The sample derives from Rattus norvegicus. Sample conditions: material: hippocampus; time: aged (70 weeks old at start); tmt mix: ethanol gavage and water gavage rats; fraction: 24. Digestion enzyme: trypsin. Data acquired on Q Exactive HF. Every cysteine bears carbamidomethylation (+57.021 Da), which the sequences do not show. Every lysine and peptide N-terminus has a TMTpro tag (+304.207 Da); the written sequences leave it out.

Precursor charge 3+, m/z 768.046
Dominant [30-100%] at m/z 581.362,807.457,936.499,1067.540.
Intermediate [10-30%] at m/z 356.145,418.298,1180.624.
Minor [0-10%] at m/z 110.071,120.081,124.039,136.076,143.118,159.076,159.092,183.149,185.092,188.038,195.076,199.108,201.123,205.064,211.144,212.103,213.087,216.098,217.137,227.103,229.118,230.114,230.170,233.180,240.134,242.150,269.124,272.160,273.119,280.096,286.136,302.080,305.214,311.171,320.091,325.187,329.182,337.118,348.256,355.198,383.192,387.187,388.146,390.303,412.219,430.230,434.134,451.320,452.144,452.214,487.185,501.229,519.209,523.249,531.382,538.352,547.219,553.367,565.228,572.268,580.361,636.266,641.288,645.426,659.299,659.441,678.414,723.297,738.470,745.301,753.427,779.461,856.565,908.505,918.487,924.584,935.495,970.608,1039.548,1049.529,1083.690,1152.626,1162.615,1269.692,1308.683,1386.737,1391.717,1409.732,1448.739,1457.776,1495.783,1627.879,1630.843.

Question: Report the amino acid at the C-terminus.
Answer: Asparagine (N)

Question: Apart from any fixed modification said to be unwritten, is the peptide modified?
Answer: Yes, record oxidation on M17.

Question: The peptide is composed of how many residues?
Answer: 18 residues long.

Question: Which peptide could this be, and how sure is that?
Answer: IYPEEMIQTGISAIDGM[Oxidation]N 0.99

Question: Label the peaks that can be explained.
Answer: {"280.096": "y2 +M[Oxidation]N", "337.118": "y3 +G", "452.144": "y4 +D", "565.228": "y5 +I", "636.266": "y6 +A", "723.297": "y7 +S", "418.298": "b1 +I", "581.362": "b2 +Y", "678.414": "b3 +P", "807.457": "b4 +E", "936.499": "b5 +E", "1067.540": "b6 +M", "1180.624": "b7 +I", "1308.683": "b8 +Q", "1409.732": "b9 +T", "216.098": "y2-CH4SO", "273.119": "y3-CH4SO", "320.091": "y3-NH3", "388.146": "y4-CH4SO", "434.134": "y4-H2O", "501.229": "y5-CH4SO", "547.219": "y5-H2O", "572.268": "y6-CH4SO", "659.299": "y7-CH4SO", "918.487": "b5-H2O", "1049.529": "b6-H2O", "1162.615": "b7-H2O", "1391.717": "b9-H2O", "1448.739": "b10-H2O", "390.303": "a1", "553.367": "a2", "779.461": "a4", "908.505": "a5", "1039.548": "a6", "1152.626": "a7", "159.076": "TG internal", "199.108": "PE-CO internal", "201.123": "IS internal", "205.064": "GM[Oxidation] internal", "212.103": "QT-H2O internal", "227.103": "PE internal", "229.118": "ID internal", "230.114": "QT internal", "242.150": "IQ internal", "272.160": "TGI internal", "329.182": "GISA internal", "356.145": "PEE internal", "387.187": "SAID internal", "487.185": "PEEM internal", "519.209": "YPEE internal", "136.076": "imm(Y)", "305.214": "intact tag"}

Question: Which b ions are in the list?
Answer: b1, b2, b3, b4, b5, b6, b7, b8 and b9.

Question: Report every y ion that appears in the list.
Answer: y2, y3, y4, y5, y6 and y7.